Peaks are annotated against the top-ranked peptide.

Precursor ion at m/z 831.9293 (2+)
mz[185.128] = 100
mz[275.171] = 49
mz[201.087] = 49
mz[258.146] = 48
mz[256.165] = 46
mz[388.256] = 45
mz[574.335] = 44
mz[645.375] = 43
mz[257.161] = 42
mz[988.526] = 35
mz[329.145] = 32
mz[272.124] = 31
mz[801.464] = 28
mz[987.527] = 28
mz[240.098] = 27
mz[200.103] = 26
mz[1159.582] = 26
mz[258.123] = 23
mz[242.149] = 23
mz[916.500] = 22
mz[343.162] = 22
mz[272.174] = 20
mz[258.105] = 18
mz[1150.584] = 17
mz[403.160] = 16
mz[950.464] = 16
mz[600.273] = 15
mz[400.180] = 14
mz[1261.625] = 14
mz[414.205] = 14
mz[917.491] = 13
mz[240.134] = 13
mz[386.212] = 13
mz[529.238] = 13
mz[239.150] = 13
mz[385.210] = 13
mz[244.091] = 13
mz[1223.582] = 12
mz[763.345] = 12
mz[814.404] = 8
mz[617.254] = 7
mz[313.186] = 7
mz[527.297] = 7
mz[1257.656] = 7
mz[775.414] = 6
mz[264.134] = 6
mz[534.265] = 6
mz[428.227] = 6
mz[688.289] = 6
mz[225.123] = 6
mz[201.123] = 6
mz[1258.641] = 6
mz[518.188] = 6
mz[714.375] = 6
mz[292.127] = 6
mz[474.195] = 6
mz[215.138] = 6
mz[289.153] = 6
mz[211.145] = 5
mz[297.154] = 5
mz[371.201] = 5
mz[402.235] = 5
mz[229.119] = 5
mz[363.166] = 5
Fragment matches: 185.128 is b2, 275.171 is y2, 201.087 is internal-AE, 258.146 is y2-17, 256.165 is b3, 388.256 is y3, 574.335 is y4, 645.375 is y5, 257.161 is y2-18, 329.145 is internal-AEQ, 272.124 is internal-AAE, 801.464 is y7, 987.527 is y9, 258.123 is internal-AW, 242.149 is internal-IQ, 916.500 is y8, 343.162 is internal-ADGV, 1150.584 is y10, 400.180 is internal-AAEQ, 1261.625 is y11-17, 385.210 is b4, 244.091 is internal-ADG, 264.134 is internal-QY-28, 428.227 is internal-WIQ, 292.127 is internal-QY, 363.166 is internal-QYA
Ranked matches:
  IAAEQYADGVAWIQK, 99%
Modifications: none
Molecular formula: C76H115N19O23
Share of listed intensity explained: 64%
Bonds covered: 11 of 14
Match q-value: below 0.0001
From protein: Coiled-coil domain-containing protein 39 (LMXM_30_0230, E9B1H3)
Protein positions: 241-255
Protein's organism: Leishmania mexicana
Residues whose order the peaks leave open: I1-A2, G9-V10, Q14-K15

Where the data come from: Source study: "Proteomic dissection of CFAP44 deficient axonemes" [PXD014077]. The sample was taken from Leishmania mexicana MHOM/GT/2001/U1103. Experimental condition: strain: MHOM/GT/2001/U1103 Cas9 T7; material: flagellar skeletons (axonemes) of promastigotes; genotype: parental (Cas9 T7); extract: detergent- and salt-insoluble flagellar skeleton fraction. Digestion was done with trypsin. Instrument: Q Exactive; fragmentation: HCD.